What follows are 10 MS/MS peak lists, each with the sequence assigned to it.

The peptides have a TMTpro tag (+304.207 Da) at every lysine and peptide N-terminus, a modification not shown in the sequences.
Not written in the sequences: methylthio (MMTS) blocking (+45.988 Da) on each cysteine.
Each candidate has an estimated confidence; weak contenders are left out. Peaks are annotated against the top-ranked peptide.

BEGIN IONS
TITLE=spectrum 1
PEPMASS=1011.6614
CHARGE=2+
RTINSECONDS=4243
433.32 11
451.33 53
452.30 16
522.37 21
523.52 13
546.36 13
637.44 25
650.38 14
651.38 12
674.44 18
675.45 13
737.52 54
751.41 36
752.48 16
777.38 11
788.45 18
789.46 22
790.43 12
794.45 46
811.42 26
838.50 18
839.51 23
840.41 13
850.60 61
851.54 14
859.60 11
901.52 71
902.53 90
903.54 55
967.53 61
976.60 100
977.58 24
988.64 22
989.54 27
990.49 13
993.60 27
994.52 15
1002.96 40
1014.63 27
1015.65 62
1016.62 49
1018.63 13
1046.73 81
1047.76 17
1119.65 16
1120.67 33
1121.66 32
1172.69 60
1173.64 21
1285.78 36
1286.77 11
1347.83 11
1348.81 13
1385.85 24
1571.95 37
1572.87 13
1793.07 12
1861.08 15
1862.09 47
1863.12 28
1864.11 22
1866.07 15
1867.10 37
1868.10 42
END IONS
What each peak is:
| m/z | ion |
|---|---|
| 451.33 | y1 |
| 637.44 | y3 |
| 976.60 | y6 |
| 1172.69 | y8 |
| 1285.78 | y9 |
| 737.52 | b1 |
| 850.60 | b2 |
| 1046.73 | b4 |
| 1385.85 | b7 |
| 1571.95 | b9 |
| 433.32 | y1-H2O |
| 1018.63 | a4 |
| 1002.96 | precursor-H2O++ |
| 452.30 | y1 isotope |
| 851.54 | b2 isotope |
| 977.58 | y6 isotope |
| 1047.76 | b4 isotope |
| 1173.64 | y8 isotope |
| 1286.77 | y9 isotope |
| 1572.87 | b9 isotope |
ID: KLPVPLESVK (confidence 98%)
Modifications: only the fixed ones
Chemical formula: C76[13C]21H167N15[15N]6O23
Calculated mass: 2021.3070 Da
Explained intensity: 37%
Bonds covered: 5 of 9

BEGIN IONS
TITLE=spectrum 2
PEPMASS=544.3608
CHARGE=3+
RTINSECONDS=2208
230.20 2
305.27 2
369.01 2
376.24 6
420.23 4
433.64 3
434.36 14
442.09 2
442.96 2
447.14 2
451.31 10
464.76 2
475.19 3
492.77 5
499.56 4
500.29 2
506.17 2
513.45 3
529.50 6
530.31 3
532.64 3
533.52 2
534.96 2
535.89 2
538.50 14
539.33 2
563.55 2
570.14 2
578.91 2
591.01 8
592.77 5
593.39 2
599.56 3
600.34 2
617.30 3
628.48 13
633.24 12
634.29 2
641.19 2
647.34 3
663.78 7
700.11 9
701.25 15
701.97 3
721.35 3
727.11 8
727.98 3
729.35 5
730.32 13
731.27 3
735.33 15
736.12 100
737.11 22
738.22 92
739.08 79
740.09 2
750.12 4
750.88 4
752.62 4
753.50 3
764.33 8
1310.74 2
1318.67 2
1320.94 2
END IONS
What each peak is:
| m/z | ion |
|---|---|
| 451.31 | y1 |
| 628.48 | y6++ |
| 376.24 | b1 |
| 447.14 | b2 |
| 647.34 | b4 |
| 591.01 | b6++ |
| 434.36 | y1-NH3 |
| 730.32 | b5-H2O |
| 538.50 | precursor-H2O+++ |
| 731.27 | b5-H2O isotope |
ID: AATVTKK (confidence 90%)
Modifications: only the fixed ones
Chemical formula: C55[13C]21H134N12[15N]6O19
Calculated mass: 1630.0599 Da
Explained intensity: 15%
Bonds covered: 4 of 6

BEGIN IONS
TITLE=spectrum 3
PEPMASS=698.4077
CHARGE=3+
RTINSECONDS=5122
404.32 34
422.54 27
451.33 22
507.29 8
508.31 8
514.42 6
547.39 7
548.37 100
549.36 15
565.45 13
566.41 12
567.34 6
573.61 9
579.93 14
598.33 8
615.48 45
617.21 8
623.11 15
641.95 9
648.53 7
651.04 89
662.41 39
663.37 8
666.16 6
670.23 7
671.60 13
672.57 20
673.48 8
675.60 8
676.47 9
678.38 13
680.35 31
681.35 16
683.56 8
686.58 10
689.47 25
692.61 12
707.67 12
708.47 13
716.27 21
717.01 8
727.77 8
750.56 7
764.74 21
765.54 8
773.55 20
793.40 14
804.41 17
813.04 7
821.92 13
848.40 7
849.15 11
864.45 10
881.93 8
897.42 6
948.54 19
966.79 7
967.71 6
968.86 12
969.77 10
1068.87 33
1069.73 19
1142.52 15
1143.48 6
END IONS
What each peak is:
| m/z | ion |
|---|---|
| 451.33 | y1 |
| 548.37 | y2 |
| 662.41 | y3 |
| 793.40 | y4 |
| 864.45 | y5 |
| 573.61 | y8++ |
| 404.32 | b1 |
| 804.41 | b5 |
| 948.54 | b7 |
| 579.93 | b9++ |
| 615.48 | b10++ |
| 651.04 | b11++ |
| 773.55 | b13++ |
| 821.92 | b14++ |
| 514.42 | b8-H2O++ |
| 641.95 | b11-H2O++ |
| 813.04 | b14-H2O++ |
| 692.61 | precursor-H2O+++ |
| 549.36 | y2 isotope |
| 663.37 | y3 isotope |
ID: VPGFVGSPLAAMNPK (confidence 99%)
Modifications: only the fixed ones
Chemical formula: C84[13C]14H159N19[15N]4O24S
Calculated mass: 2092.2000 Da
Explained intensity: 49%
Bonds covered: 9 of 14

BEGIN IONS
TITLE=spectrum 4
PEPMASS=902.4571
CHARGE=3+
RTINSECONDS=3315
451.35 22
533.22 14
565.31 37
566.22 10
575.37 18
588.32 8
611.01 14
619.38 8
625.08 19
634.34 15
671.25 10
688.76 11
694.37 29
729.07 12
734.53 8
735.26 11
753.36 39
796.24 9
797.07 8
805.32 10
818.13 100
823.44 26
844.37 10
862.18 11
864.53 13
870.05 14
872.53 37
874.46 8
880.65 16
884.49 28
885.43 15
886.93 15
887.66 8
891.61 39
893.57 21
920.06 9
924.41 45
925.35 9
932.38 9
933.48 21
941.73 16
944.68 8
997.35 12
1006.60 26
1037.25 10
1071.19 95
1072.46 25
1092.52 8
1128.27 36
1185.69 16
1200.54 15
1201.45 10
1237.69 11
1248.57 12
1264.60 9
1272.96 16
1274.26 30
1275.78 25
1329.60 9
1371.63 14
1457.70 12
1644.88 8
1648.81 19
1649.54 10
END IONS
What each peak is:
| m/z | ion |
|---|---|
| 451.35 | y1 |
| 565.31 | y2 |
| 694.37 | y3 |
| 823.44 | y4 |
| 924.41 | y5 |
| 1200.54 | y7 |
| 1329.60 | y8 |
| 1457.70 | y9 |
| 734.53 | y16+++ |
| 634.34 | b3 |
| 735.26 | b4 |
| 872.53 | b5 |
| 1092.52 | b7 |
| 575.37 | b8++ |
| 1248.57 | b9 |
| 625.08 | b9++ |
| 688.76 | b10++ |
| 753.36 | b11++ |
| 818.13 | b12++ |
| 891.61 | b13++ |
| 1006.60 | b15++ |
| 1071.19 | b16++ |
| 1128.27 | b17++ |
| 566.22 | y2 isotope |
| 925.35 | y5 isotope |
| 1201.45 | y7 isotope |
ID: LSETHGYGVQEEFTEENK (confidence 99%)
Modifications: only the fixed ones
Chemical formula: C106[13C]14H183N25[15N]4O41
Calculated mass: 2704.3477 Da
Explained intensity: 57%
Bonds covered: 15 of 17

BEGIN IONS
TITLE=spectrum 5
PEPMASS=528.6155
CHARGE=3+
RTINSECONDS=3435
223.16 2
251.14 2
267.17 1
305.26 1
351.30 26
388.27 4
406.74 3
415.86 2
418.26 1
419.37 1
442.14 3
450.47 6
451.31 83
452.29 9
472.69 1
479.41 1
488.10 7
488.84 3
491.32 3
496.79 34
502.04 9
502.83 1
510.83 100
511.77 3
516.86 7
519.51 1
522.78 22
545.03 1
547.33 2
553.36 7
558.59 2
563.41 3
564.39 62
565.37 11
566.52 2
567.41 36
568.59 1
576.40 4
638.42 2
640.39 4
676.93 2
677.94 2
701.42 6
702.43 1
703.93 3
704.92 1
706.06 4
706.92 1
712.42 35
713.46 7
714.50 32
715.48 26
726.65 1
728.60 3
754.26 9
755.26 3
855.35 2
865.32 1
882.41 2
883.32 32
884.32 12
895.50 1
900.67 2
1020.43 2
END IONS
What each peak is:
| m/z | ion |
|---|---|
| 451.31 | y1 |
| 564.39 | y2 |
| 701.42 | y3 |
| 351.30 | y3++ |
| 491.32 | b1 |
| 640.39 | b2 |
| 754.26 | b3 |
| 883.32 | b4 |
| 442.14 | b4++ |
| 1020.43 | b5 |
| 510.83 | b5++ |
| 567.41 | b6++ |
| 406.74 | y4-H2O++ |
| 502.04 | b5-H2O++ or b5-NH3++ |
| 522.78 | precursor-H2O+++ |
| 452.29 | y1 isotope |
| 565.37 | y2 isotope |
| 702.43 | y3 isotope |
| 755.26 | b3 isotope |
| 884.32 | b4 isotope |
ID: WCNEHLK (confidence 99%)
Modifications: only the fixed ones
Chemical formula: C58[13C]14H112N14[15N]4O17S2
Calculated mass: 1582.8245 Da
Explained intensity: 65%
Bonds covered: 6 of 6

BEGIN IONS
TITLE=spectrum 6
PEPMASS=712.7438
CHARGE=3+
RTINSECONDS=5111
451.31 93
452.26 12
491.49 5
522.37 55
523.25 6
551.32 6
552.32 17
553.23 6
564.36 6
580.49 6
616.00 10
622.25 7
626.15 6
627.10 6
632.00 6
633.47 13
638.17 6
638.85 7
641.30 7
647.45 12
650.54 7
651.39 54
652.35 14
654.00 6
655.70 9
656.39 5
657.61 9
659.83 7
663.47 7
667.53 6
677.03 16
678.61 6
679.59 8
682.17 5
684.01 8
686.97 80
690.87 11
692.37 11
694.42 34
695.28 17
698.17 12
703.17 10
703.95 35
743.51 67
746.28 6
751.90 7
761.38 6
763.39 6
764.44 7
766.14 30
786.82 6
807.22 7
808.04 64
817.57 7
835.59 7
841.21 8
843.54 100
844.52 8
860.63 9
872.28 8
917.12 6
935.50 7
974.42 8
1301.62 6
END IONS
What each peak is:
| m/z | ion |
|---|---|
| 451.31 | y1 |
| 522.37 | y2 |
| 651.39 | y3 |
| 764.44 | y4 |
| 835.59 | y5 |
| 551.32 | b8++ |
| 616.00 | b9++ |
| 1301.62 | b10 |
| 686.97 | b11++ |
| 743.51 | b12++ |
| 808.04 | b13++ |
| 843.54 | b14++ |
| 633.47 | y3-H2O |
| 817.57 | y5-H2O |
| 656.39 | b4-H2O |
| 452.26 | y1 isotope |
| 523.25 | y2 isotope |
| 652.35 | y3 isotope |
ID: GQALQGELEAALEAK (confidence 90%)
Modifications: only the fixed ones
Chemical formula: C81[13C]14H160N20[15N]4O30
Calculated mass: 2135.2083 Da
Explained intensity: 58%
Bonds covered: 7 of 14

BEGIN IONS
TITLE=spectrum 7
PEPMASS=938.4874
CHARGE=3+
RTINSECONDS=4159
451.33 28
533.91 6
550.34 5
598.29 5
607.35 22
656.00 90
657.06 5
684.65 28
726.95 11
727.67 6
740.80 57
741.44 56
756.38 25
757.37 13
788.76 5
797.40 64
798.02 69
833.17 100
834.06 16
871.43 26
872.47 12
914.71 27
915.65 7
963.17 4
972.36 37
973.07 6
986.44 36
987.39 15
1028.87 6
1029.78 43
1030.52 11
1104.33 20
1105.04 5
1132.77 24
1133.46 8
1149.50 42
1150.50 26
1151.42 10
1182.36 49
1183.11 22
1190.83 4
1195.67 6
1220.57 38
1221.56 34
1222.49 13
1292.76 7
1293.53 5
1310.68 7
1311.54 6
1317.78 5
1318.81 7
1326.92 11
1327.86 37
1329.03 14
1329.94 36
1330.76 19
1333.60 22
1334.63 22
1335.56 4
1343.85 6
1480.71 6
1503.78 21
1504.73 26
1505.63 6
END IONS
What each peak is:
| m/z | ion |
|---|---|
| 451.33 | y1 |
| 550.34 | y2 |
| 607.35 | y3 |
| 756.38 | y4 |
| 871.43 | y5 |
| 986.44 | y6 |
| 1149.50 | y7 |
| 1220.57 | y8 |
| 1333.60 | y9 |
| 1503.78 | y11 |
| 1190.83 | y16++ |
| 533.91 | b4++ |
| 1195.67 | b5 |
| 598.29 | b5++ |
| 1310.68 | b6 |
| 656.00 | b6++ |
| 684.65 | b7++ |
| 1480.71 | b8 |
| 740.80 | b8++ |
| 797.40 | b9++ |
| 833.17 | b10++ |
| 914.71 | b11++ |
| 972.36 | b12++ |
| 1029.78 | b13++ |
| 1104.33 | b14++ |
| 1132.77 | b15++ |
| 1182.36 | b16++ |
| 1292.76 | b6-H2O |
| 963.17 | b12-H2O++ |
| 757.37 | y4 isotope |
| 872.47 | y5 isotope |
| 987.39 | y6 isotope |
| 1150.50 | y7 isotope |
| 1221.56 | y8 isotope |
| 1311.54 | b6 isotope |
| 1334.63 | y9 isotope |
ID: EKEAEDGIIAYDDCGVK (confidence 99%)
Modifications: only the fixed ones
Chemical formula: C103[13C]21H200N22[15N]6O40S2
Calculated mass: 2812.4445 Da
Explained intensity: 69%
Bonds covered: 14 of 16

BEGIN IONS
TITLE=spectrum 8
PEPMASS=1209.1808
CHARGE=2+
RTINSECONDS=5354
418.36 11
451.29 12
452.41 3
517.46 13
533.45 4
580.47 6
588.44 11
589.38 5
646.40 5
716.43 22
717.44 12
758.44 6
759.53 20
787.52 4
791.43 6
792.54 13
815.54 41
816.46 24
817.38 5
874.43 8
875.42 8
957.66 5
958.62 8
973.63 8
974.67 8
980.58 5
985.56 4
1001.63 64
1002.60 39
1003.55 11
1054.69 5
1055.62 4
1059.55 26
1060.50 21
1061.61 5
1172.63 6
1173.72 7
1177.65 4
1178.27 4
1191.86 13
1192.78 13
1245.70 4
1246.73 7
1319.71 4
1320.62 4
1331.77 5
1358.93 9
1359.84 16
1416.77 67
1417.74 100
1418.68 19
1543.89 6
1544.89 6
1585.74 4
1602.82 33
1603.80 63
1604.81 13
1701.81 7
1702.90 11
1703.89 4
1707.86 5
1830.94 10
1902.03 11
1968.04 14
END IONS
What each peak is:
| m/z | ion |
|---|---|
| 451.29 | y1 |
| 580.47 | y2 |
| 874.43 | y4 |
| 1059.55 | y6 |
| 1172.63 | y7 |
| 1319.71 | y8 |
| 1416.77 | y9 |
| 1602.82 | y10 |
| 1701.81 | y11 |
| 418.36 | b1 |
| 517.46 | b2 |
| 588.44 | b3 |
| 716.43 | b4 |
| 815.54 | b5 |
| 1001.63 | b6 |
| 1245.70 | b8 |
| 1358.93 | b9 |
| 1543.89 | b11 |
| 985.56 | y5-NH3 |
| 1585.74 | y10-NH3 |
| 787.52 | a5 |
| 973.63 | a6 |
| 452.41 | y1 isotope |
| 589.38 | b3 isotope |
| 717.44 | b4 isotope |
| 816.46 | b5 isotope |
| 1060.50 | y6 isotope |
| 1320.62 | y8 isotope |
| 1544.89 | b11 isotope |
ID: IVAQVWPFLGQYMEK (confidence 99%)
Modifications: only the fixed ones
Chemical formula: C103[13C]14H179N21[15N]4O27S
Calculated mass: 2416.3474 Da
Explained intensity: 48%
Bonds covered: 12 of 14

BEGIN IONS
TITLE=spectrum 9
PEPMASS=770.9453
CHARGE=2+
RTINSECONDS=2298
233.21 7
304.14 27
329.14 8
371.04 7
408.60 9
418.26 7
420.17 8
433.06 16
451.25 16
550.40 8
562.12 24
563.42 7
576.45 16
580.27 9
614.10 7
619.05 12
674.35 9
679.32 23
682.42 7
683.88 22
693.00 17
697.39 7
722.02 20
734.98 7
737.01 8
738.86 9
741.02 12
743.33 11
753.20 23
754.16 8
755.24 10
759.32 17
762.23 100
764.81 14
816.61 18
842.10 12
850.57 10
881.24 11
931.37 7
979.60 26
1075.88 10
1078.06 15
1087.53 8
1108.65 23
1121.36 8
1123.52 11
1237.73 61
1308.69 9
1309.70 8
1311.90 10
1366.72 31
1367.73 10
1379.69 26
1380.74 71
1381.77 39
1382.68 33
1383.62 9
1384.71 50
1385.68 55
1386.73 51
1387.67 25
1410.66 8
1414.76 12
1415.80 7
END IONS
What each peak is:
| m/z | ion |
|---|---|
| 304.14 | y2 |
| 433.06 | y3 |
| 562.12 | y4 |
| 1123.52 | y6 |
| 418.26 | b1 |
| 850.57 | b2 |
| 979.60 | b3 |
| 1108.65 | b4 |
| 1237.73 | b5 |
| 1366.72 | b6 |
| 683.88 | b6++ |
| 762.23 | precursor-H2O++ |
| 1367.73 | b6 isotope |
ID: LKEEEER (confidence 90%) or IKEEEER (confidence 5%)
These differ only by I and L, which have the same mass.
Modifications: only the fixed ones
Chemical formula: C54[13C]14H115N13[15N]4O22
Calculated mass: 1539.8754 Da
Explained intensity: 31%
Bonds covered: 6 of 6

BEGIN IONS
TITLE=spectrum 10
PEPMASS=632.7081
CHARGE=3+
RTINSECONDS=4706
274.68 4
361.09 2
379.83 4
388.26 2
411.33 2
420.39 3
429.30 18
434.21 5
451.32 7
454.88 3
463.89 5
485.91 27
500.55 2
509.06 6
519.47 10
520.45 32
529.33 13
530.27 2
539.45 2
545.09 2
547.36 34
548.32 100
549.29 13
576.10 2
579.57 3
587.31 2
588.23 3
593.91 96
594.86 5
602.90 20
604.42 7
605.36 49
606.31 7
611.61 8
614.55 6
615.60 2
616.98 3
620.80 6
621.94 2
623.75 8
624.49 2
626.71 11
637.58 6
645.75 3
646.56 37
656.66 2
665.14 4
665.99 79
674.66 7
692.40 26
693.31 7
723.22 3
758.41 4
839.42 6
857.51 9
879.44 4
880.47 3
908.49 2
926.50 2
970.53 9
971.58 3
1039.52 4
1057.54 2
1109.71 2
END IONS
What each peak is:
| m/z | ion |
|---|---|
| 451.32 | y1 |
| 548.32 | y2 |
| 274.68 | y2++ |
| 605.36 | y3 |
| 692.40 | y4 |
| 926.50 | y6 |
| 463.89 | y6++ |
| 520.45 | y7++ |
| 434.21 | b1 |
| 758.41 | b4 |
| 857.51 | b5 |
| 429.30 | b5++ |
| 970.53 | b6 |
| 485.91 | b6++ |
| 1057.54 | b7 |
| 529.33 | b7++ |
| 602.90 | b8++ |
| 646.56 | b9++ |
| 908.49 | y6-H2O |
| 593.91 | b8-H2O++ |
| 665.99 | b10-H2O++ |
| 549.29 | y2 isotope |
| 606.31 | y3 isotope |
| 693.31 | y4 isotope |
| 971.58 | b6 isotope |
ID: EPNLVISFSGPK (confidence 99%)
Modifications: only the fixed ones
Chemical formula: C75[13C]14H144N16[15N]4O24
Calculated mass: 1895.1013 Da
Explained intensity: 76%
Bonds covered: 9 of 11

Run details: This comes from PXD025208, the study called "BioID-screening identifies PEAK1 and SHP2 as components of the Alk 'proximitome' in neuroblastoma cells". Sample origin: Homo sapiens. Sample conditions: strain: neuroblastoma cell line expressing inducible ALK-BirA*; material: cells; extract: streptavidin pull-down of biotinylated proteins. The protease used was trypsin. These are CID spectra acquired on Orbitrap Fusion Lumos. The fragment scans are low resolution (about ±0.5 m/z).